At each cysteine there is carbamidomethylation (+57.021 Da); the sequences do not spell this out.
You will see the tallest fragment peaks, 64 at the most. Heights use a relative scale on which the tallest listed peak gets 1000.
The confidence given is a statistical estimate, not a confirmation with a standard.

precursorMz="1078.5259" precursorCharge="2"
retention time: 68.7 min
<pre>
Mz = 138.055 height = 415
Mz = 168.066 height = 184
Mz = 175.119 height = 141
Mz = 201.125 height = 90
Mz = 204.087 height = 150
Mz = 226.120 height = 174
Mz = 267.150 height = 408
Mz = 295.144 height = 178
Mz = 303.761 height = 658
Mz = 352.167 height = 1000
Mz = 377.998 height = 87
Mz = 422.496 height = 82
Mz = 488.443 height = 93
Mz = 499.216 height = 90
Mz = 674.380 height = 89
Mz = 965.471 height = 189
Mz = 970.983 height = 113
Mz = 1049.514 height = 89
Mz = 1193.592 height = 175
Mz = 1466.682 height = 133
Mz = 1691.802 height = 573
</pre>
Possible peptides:
  FFGLPQTGDLDQSTIETMR (confidence 0.90)
Molecular formula: C94H146N24O32S
Intensity explained: 60%
Cleavages seen: 7 of 18
From protein: 72 kDa type IV collagenase (MMP2, A0A3Q2H348)
Position in protein: 81-99
Measured neutral mass: 2155.037 Da
Matched peaks: 175.119 -> y1, 965.471 -> y8, 1193.592 -> y10, 1466.682 -> y13, 1691.802 -> y15, 295.144 -> b2, 352.167 -> b3, 267.150 -> a2, 226.120 -> int. PQ, 499.216 -> int. PQTGD

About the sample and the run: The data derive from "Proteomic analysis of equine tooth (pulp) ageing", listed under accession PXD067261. The biological source of the sample is Equus caballus. Experimental condition: material: dental pulp of cheek tooth; extract: guanidine hydrochloride extract. Protease used: trypsin. The data come from Q Exactive HF.